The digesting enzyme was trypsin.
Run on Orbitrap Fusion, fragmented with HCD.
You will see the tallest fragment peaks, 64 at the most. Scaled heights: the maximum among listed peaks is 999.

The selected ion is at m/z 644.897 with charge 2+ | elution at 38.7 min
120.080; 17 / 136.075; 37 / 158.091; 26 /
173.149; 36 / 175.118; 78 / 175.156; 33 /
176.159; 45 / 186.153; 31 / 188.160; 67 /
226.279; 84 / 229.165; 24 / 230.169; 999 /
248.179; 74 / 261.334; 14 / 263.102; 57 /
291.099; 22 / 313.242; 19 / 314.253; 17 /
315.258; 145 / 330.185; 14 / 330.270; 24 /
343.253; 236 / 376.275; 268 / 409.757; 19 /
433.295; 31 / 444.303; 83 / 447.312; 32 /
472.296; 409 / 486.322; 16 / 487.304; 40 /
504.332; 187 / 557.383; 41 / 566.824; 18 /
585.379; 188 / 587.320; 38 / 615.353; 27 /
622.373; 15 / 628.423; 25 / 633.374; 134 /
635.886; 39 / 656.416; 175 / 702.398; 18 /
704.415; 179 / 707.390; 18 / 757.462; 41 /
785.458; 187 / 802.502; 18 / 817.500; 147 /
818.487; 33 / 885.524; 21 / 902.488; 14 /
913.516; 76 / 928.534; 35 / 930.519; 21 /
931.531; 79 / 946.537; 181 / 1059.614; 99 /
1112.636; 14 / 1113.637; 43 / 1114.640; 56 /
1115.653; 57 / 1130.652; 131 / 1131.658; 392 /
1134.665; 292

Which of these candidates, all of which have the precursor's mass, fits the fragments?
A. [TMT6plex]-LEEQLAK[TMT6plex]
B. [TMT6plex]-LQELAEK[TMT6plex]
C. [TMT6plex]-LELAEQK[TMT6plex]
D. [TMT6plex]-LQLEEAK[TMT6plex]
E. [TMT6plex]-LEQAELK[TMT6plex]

[TMT6plex]-LELAEQK[TMT6plex], listed as C. b and y ion matches: 7 for A, 5 for B, 12 for C, 6 for D and 6 for E.

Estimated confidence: 0.99
Fragment matches: 230.169 is whole tag, 472.296 is b2, 376.275 is y1, 343.253 is b1, 585.379 is b3, 785.458 is b5, 504.332 is y2, 946.537 is y6, 704.415 is y4, 656.416 is b4, 817.500 is y5, 315.258 is a1, 633.374 is y3, 444.303 is a2, 913.516 is b6, 557.383 is a3, 757.462 is a5, 487.304 is y2-NH3, 635.886 is parent-H2O++, 928.534 is y6-H2O, 628.423 is a4, 885.524 is a6, 486.322 is y2-H2O